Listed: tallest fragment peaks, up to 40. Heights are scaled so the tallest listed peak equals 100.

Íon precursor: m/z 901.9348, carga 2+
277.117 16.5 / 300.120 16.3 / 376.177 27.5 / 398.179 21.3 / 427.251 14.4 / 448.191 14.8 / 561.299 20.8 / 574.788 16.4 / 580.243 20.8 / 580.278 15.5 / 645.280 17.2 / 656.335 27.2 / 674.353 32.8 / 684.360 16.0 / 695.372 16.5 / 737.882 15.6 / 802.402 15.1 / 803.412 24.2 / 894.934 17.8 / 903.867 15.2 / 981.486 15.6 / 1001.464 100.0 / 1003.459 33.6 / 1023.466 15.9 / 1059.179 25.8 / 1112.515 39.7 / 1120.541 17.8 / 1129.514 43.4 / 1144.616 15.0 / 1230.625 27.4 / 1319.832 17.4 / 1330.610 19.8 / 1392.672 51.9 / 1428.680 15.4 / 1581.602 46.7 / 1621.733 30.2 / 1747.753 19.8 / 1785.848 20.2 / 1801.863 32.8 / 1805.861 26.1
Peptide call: none found

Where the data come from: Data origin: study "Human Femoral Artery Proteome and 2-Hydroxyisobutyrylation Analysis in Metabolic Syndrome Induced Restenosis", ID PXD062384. Source organism: Homo sapiens. Proteins were proteolysed with trypsin. Acquisition was done on timsTOF Pro. Fragment peaks have been charge-reduced to 1+ wherever their charge could be determined.